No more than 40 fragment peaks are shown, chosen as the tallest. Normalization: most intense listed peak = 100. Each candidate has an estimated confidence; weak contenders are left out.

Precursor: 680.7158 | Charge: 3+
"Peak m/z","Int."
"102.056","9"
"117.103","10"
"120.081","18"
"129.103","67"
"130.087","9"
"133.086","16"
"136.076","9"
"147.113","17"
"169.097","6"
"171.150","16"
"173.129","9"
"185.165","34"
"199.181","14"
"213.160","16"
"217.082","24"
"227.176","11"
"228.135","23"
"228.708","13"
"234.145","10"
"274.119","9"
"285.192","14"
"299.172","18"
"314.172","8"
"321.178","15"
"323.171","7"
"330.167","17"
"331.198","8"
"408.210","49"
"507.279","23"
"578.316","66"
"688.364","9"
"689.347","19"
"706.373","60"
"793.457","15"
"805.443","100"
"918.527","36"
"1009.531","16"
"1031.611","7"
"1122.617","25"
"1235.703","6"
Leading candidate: KK[Formyl]PAGPSVSELIVQAVSSSK - 65%; or K[Formyl]KPAGPSVSELIVQAVSSSK - 20%
These differ only in where the modification sits.
Protein: Histone H1.1 (H1-1, P43275)
Position in protein: 35-54
Ions assigned (top candidate): 805.443: y8; 129.103: y1-H2O; 578.316: y6; 706.373: y7; 408.210: y4; 918.527: y9; 185.165: internal-IV-CO; 1122.617: b11; 217.082: internal-SE; 507.279: y5; 228.135: internal-VQ; 689.347: y7-NH3; 299.172: internal-VQA; 330.167: internal-SEL; 147.113: y1; 213.160: internal-IV; 1009.531: b10; 321.178: y3; 793.457: b8; 285.192: b2; 199.181: internal-LI-CO; 227.176: internal-LI; 234.145: y2; 102.056: imm. E; 688.364: y7-H2O; 130.087: y1-NH3; 1031.611: y10; 323.171: internal-PAGP; 1235.703: b12; 169.097: internal-PA

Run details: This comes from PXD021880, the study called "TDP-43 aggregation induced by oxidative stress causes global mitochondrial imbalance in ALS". Sample origin: Mus musculus. Enzyme: trypsin. Which instrument? Q Exactive HF. The software merged each recognised isotope cluster into one peak at charge 1.